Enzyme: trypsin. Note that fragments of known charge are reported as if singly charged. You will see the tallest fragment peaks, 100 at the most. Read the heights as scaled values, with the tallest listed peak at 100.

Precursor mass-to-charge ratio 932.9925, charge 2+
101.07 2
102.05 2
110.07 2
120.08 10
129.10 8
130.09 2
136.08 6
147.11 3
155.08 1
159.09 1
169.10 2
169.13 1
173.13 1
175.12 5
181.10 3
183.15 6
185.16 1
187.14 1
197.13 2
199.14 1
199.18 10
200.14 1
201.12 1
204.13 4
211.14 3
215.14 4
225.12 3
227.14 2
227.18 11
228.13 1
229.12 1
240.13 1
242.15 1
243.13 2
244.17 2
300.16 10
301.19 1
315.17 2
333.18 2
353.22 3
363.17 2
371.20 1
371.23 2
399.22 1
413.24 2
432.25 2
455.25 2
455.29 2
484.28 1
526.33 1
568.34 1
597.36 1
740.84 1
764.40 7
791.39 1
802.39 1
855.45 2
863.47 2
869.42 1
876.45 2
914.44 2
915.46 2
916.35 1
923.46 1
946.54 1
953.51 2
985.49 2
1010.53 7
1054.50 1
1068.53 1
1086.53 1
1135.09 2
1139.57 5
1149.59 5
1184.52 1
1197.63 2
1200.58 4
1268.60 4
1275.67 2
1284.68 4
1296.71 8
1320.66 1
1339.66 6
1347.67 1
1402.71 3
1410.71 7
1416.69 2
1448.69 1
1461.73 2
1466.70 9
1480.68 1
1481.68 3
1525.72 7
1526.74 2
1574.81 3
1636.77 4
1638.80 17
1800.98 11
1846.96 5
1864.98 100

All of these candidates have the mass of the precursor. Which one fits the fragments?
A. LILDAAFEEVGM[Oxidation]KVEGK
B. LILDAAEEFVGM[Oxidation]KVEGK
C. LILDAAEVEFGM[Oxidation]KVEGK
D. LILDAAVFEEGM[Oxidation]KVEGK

B, that is, LILDAAEEFVGM[Oxidation]KVEGK.

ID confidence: 99%
Peak annotations: 102.05 [immonium E], 120.08 [immonium F], 129.10 [y_1-H2O], 130.09 [y_1-NH3], 147.11 [y_1], 199.18 [a_2], 204.13 [y_2], 227.18 [b_2], 300.16 [LDA internal], 315.17 [y_3-H2O], 333.18 [y_3], 371.20 [LDAA internal], 413.24 [ILDA internal], 432.25 [y_4], 455.29 [b_4], 526.33 [b_5], 597.36 [b_6], 764.40 [y_7], 855.45 [b_8], 863.47 [y_8], 876.45 [y_16 2+], 946.54 [y_9-CH4SO], 1010.53 [y_9], 1139.57 [y_10], 1268.60 [y_11], 1339.66 [y_12], 1410.71 [y_13], 1416.69 [b_13-NH3], 1461.73 [y_14-CH4SO], 1525.72 [y_14], 1574.81 [y_15-CH4SO], 1638.80 [y_15], 1864.98 [p]